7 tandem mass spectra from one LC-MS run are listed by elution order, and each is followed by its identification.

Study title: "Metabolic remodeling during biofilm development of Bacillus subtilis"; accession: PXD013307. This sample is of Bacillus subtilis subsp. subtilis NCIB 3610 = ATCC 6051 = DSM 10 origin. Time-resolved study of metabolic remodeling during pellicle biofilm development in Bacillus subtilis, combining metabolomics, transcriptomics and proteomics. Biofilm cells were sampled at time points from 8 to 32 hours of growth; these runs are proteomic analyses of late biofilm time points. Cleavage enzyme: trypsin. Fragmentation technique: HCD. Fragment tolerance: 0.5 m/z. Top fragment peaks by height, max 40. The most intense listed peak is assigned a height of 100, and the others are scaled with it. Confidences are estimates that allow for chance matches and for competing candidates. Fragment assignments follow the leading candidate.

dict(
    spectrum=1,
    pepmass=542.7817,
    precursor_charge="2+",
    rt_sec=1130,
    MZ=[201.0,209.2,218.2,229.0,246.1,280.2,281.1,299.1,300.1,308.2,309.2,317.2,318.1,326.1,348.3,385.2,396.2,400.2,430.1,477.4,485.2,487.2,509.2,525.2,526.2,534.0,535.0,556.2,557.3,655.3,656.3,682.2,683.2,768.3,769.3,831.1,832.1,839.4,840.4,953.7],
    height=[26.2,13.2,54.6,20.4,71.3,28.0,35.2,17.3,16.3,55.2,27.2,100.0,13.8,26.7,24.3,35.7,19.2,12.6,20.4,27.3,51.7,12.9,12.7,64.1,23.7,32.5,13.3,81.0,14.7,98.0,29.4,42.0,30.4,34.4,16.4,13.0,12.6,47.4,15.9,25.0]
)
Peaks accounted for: 218.2 = a(2)+, 229.0 = b(2)-NH3+, 246.1 = b(2)+, 299.1 = b(3)-H2O+, 317.2 = b(3)+, 348.3 = y(3)+, 385.2 = y(7)++, 430.1 = b(4)+, 477.4 = y(9)++, 485.2 = y(4)+, 534.0 = precursor-H2O++, 556.2 = y(5)+, 557.3 = y(5)+ iso1, 655.3 = y(6)+, 656.3 = y(6)+ iso1, 768.3 = y(7)+, 769.3 = y(7)+ iso1, 839.4 = y(8)+, 840.4 = y(8)+ iso1, 953.7 = y(9)+
Rank 1: MNALVAHNSK
Probability correct: 99%
Bond coverage: 7 of 9; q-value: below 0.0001; Residues whose order the peaks leave open: N8-K10

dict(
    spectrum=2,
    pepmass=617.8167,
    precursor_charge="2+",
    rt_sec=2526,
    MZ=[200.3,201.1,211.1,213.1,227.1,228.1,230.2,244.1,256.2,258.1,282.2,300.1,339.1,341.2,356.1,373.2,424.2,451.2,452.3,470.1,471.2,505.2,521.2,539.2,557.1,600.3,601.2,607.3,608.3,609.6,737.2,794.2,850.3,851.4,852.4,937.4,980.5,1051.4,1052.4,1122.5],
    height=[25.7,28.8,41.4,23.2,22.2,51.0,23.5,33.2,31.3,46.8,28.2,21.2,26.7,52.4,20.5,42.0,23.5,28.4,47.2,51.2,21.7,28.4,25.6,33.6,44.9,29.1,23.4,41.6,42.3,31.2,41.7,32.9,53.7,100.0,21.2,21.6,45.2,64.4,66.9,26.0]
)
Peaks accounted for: 228.1 = a(3)+, 256.2 = b(3)+, 424.2 = b(5)-H2O+, 600.3 = a(6)+, 607.3 = y(5)+, 609.6 = precursor-NH3++, 850.3 = y(7)+
Rank 1: LAAEGWSMTIR
Probability correct: 90%
Bond coverage: 3 of 10; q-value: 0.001; Residues whose order the peaks leave open: L1-A3, G5-W6, S7-R11

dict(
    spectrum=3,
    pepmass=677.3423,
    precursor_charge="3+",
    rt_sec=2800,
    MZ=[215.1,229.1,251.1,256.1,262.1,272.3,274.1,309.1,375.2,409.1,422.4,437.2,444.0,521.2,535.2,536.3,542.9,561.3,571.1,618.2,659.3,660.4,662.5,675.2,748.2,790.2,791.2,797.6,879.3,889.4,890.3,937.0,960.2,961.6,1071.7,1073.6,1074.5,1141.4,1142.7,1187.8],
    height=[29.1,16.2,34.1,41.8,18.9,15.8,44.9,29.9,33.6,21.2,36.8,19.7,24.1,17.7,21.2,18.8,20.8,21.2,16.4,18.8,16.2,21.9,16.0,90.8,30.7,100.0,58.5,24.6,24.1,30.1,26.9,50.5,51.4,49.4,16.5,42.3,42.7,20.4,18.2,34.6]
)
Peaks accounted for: 262.1 = y(2)+, 274.1 = b(3)+, 375.2 = y(3)+, 409.1 = a(4)+, 437.2 = b(4)+, 561.3 = y(4)+, 571.1 = b(11)++, 618.2 = y(5)+, 662.5 = y(12)++, 675.2 = y(6)+, 748.2 = y(14)++, 790.2 = y(7)+, 791.2 = y(7)+ iso1, 797.6 = y(15)++, 879.3 = y(16)++, 889.4 = y(8)+, 937.0 = y(17)++, 1073.6 = y(10)+, 1141.4 = b(11)+
Rank 1: ASDYVNGHILAVDGGWLSR
Probability correct: 99%
Bond coverage: 13 of 18; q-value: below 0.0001; Residues whose order the peaks leave open: A1-S2, N6-G7, H8-I9, L10-A11, S18-R19

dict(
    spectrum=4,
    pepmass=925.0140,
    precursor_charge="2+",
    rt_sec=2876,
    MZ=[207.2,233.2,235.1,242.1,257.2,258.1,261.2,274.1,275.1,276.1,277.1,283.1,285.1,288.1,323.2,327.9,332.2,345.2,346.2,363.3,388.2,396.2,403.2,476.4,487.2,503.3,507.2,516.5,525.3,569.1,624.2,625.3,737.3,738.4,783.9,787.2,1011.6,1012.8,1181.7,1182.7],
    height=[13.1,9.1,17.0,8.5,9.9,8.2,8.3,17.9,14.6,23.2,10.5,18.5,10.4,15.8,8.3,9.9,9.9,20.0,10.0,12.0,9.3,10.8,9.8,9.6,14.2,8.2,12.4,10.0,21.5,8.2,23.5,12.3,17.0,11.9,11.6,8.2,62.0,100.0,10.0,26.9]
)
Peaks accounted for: 257.2 = y(2)-H2O+, 288.1 = b(3)-H2O+, 388.2 = y(3)+, 487.2 = y(4)+, 503.3 = b(5)-H2O+, 1011.6 = y(9)+, 1181.7 = y(11)+
Rank 1: ASFQSFGIPGQLEVIKK
Probability correct: 90%
Bond coverage: 4 of 16; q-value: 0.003; Residues whose order the peaks leave open: A1-F6, G7-I8, P9-E13, I15-K17

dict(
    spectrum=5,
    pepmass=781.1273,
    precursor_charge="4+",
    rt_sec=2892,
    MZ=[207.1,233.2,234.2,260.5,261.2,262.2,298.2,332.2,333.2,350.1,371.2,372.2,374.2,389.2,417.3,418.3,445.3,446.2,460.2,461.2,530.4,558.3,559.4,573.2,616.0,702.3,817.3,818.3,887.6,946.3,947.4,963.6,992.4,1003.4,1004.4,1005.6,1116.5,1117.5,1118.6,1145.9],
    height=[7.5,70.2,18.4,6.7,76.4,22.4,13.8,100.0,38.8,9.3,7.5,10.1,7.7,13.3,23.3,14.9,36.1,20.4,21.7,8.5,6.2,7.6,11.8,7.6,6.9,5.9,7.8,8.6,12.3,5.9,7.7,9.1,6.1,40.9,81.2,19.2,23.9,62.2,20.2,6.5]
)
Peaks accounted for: 207.1 = a(2)+, 261.2 = y(4)++, 332.2 = b(3)-H2O+, 350.1 = b(3)+, 374.2 = y(6)++, 417.3 = b(8)++, 445.3 = b(4)-H2O+, 460.2 = y(8)++, 963.6 = y(27)+++
Rank 1: FSDLGVDVKEDDTMDITGHGAGNLIC[+57.0215]TLK
Probability correct: 90%
Bond coverage: 6 of 28; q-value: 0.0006; Residues whose order the peaks leave open: F1-S2, L4-V8, K9-A21, G22-N23, C26-K29

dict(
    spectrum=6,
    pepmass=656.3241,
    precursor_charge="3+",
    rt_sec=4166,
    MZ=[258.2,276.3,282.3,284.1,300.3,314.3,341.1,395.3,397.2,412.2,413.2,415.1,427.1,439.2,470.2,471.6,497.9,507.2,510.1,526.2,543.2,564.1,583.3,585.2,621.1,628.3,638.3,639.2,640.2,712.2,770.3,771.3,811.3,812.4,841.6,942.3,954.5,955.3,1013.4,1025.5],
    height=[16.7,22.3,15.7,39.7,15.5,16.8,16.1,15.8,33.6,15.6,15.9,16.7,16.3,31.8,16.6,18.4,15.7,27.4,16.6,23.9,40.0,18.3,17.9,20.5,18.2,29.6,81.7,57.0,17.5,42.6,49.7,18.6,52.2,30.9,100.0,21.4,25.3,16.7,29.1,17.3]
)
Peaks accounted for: 258.2 = y(2)-H2O+, 276.3 = y(2)+, 284.1 = b(3)+, 397.2 = b(4)+, 439.2 = y(3)+, 471.6 = b(9)++, 507.2 = b(10)++, 564.1 = b(11)++, 583.3 = b(6)+, 628.3 = y(11)++, 712.2 = b(7)+, 770.3 = y(6)+, 771.3 = y(6)+ iso1, 811.3 = b(8)+, 812.4 = b(8)+ iso1, 841.6 = y(7)+, 942.3 = b(9)+, 954.5 = y(8)+, 955.3 = y(8)+ iso1, 1013.4 = b(10)+, 1025.5 = y(9)+
Rank 1: DPAIDAEVMALAMSIYEK
Probability correct: 99%
Bond coverage: 11 of 17; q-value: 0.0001; Residues whose order the peaks leave open: D1-A3, D5-A6, M13-I15, E17-K18

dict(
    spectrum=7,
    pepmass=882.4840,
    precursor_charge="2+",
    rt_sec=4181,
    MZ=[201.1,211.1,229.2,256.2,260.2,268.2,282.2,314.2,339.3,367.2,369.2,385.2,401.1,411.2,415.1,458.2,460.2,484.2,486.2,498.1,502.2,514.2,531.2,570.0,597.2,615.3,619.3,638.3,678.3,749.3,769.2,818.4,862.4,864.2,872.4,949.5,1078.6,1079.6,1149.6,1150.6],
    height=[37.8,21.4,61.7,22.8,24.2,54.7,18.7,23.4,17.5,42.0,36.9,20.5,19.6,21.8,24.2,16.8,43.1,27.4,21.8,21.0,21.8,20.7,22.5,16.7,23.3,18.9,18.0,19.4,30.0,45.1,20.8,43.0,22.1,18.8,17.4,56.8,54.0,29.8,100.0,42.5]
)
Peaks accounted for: 201.1 = a(2)+, 211.1 = b(2)-H2O+, 229.2 = b(2)+, 260.2 = y(2)+, 415.1 = b(3)+, 460.2 = y(4)+, 484.2 = b(4)-H2O+, 502.2 = b(4)+, 531.2 = y(5)+, 597.2 = b(5)-H2O+, 615.3 = b(5)+, 678.3 = y(6)+, 749.3 = y(7)+, 862.4 = y(8)+, 949.5 = y(9)+, 1078.6 = y(10)+, 1079.6 = y(10)+ iso1, 1149.6 = y(11)+, 1150.6 = y(11)+ iso1
Rank 1: VEWSLAESLAFASILK
Probability correct: 99%
Bond coverage: 12 of 15; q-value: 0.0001; Residues whose order the peaks leave open: V1-E2, S13-I14, L15-K16